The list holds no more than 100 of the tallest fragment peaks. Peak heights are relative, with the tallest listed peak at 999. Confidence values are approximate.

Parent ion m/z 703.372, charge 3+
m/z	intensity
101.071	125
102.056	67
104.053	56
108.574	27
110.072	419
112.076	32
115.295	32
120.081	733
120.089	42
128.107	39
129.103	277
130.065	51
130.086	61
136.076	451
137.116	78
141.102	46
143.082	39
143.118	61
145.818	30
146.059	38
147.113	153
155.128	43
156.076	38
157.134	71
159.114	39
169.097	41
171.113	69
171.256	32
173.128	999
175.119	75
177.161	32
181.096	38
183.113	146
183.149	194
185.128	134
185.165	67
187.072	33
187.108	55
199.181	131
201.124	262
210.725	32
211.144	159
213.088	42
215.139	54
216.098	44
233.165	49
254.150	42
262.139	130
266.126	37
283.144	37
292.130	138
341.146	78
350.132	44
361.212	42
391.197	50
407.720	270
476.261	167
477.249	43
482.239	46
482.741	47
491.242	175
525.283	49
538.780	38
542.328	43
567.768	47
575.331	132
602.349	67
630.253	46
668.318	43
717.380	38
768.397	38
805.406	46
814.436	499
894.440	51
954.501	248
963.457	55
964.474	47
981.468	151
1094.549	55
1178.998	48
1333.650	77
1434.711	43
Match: TVPLAGHVGFDSLPDQLVN[+0.9840]K
Probability: 90%
Theoretical neutral mass: 2107.0950 Da
Share of listed intensity explained: 64%
Cleavages seen: 9 of 19
Protein: Septin-6 (SEPTIN6, Q14141)
Protein positions: 16-35
Precursor neutral mass: 2107.094 Da
Residues the ladder does not order: T1-V2, P3-V8, G9-D11, S12-L13, Q16-L17
Matched peaks: 101.071 Q immonium | 110.072 H immonium | 120.081 F immonium | 129.103 y1-H2O | 130.086 y1-NH3 | 147.113 y1 | 157.134 int(LA-CO) | 173.128 a2 | 183.113 b2-H2O | 183.149 int(PL-CO) | 185.128 int(LA) | 201.124 b2 | 211.144 int(PL) | 213.088 int(PD) | 262.139 y2 | 266.126 int(AGH) | 341.146 int(PDQ) | 361.212 y3 | 407.720 y7 2+ | 476.261 int(PLAGH) | 538.780 b11-H2O 2+ | 575.331 int(PLAGHV) | 602.349 y5 | 717.380 y6 | 805.406 y15-NH3 2+ | 814.436 y7 | 954.501 y18 2+ | 1094.549 b11 | 1333.650 y12

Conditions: Material from Homo sapiens was analysed. Sample conditions: material: formalin-fixed paraffin-embedded tumor tissue; clinical group: diffuse large B-cell lymphoma; mixed: patient tumor and super-SILAC cell line standard; extract: tryptic peptides, strong anion exchange fractionation. Proteins were digested with trypsin. Fragmentation: HCD.